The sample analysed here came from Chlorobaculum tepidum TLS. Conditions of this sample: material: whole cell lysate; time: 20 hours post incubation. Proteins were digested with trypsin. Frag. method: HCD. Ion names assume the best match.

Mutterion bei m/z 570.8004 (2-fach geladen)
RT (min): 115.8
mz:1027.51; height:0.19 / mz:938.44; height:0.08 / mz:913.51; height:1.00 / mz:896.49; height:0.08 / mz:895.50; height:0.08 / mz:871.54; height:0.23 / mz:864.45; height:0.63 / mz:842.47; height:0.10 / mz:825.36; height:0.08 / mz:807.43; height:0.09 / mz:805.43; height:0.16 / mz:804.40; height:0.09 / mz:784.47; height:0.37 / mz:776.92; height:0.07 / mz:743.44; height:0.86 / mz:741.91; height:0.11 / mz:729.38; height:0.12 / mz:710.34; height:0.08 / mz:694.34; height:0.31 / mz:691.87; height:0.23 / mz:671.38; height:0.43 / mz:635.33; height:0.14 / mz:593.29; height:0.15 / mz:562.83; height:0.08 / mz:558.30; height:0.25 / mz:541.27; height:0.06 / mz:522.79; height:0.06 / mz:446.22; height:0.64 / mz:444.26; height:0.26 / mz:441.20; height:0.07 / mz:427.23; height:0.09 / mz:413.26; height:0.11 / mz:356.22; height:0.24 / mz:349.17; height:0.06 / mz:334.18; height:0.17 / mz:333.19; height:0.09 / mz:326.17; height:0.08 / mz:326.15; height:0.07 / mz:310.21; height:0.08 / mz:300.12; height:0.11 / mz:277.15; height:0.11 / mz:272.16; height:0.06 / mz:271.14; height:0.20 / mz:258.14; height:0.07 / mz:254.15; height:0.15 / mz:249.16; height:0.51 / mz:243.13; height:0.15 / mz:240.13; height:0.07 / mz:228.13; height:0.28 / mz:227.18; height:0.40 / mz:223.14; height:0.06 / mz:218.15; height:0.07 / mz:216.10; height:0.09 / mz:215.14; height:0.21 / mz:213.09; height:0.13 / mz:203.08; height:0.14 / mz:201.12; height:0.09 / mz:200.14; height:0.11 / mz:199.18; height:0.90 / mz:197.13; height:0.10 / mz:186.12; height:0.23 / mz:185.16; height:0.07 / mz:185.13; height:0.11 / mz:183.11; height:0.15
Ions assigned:
  349.17 y3 +SDK
  446.22 y4 +P
  593.29 y5 +F
  694.34 y6 +T
  807.43 y7 +I
  864.45 y8 +G
  1027.51 y9 +Y
  277.15 b2 +IY
  334.18 b3 +G
  249.16 a2
  254.15 int GIT-H2O
  272.16 int GIT
  300.12 int PSD
Interpretation: IYGITFPSDK
Probability correct: 0.99
Close rivals: none
Chemical formula: C54H81N11O16
Theoretical neutral mass: 1139.5863 Da
Backbone bonds with an ion: 7 of 9
Source protein: Threonine--tRNA ligase (thrS, Q8KAN0)
Taxon: Chlorobaculum tepidum
Precursor neutral mass: 1139.586 Da
Stretches of unproven order: S8-K10